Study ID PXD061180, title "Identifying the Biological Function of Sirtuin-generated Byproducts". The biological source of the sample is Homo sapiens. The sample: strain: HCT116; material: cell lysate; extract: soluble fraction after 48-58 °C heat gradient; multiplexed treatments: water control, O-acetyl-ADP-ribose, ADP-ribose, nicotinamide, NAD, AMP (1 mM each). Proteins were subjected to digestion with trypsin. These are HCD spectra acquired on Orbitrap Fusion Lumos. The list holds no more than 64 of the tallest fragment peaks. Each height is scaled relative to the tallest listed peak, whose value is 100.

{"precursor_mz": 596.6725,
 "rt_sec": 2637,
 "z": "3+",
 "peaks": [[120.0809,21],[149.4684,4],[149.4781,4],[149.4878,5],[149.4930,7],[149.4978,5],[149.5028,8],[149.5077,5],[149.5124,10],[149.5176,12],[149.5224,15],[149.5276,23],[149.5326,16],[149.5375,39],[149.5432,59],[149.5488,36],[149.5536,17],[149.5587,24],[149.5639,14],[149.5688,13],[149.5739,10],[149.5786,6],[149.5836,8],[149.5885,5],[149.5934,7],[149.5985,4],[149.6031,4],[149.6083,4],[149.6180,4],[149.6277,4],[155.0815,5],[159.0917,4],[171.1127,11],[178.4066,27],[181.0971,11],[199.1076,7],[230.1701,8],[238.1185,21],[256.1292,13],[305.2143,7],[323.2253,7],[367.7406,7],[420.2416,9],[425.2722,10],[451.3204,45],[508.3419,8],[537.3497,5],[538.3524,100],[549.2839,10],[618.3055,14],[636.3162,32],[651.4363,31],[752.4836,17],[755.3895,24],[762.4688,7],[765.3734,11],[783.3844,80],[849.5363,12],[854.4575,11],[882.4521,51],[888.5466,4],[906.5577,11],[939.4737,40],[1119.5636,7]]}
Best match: [TMTpro]-DESFVGPTLSK[TMTpro]
Estimated confidence: high, 99%
Other possibilities: none found
Mass error: -0.3 ppm
Explained intensity: 59%
Bonds covered: 10 of 10
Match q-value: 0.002
Protein: Angiogenic factor with G patch and FHA domains 1 (AGGF1, Q8N302)
Position in protein: 541-551
Ions assigned: 120.0809 imm F | 155.0815 int GP | 171.1127 int PT-CO | 181.0971 int PT-H2O | 199.1076 int PT | 238.1185 int GPT-H2O | 256.1292 int GPT | 305.2143 intact tag | 367.7406 y4-H2O²⁺ | 420.2416 b1 | 425.2722 y5²⁺ | 451.3204 y1 | 538.3524 y2 | 549.2839 b2 | 618.3055 b3-H2O | 636.3162 b3 | 651.4363 y3 | 752.4836 y4 | 755.3895 a4 | 765.3734 b4-H2O | 783.3844 b4 | 849.5363 y5 | 854.4575 a5 | 882.4521 b5 | 888.5466 y6-H2O | 906.5577 y6 | 939.4737 b6 | 1119.5636 b8-H2O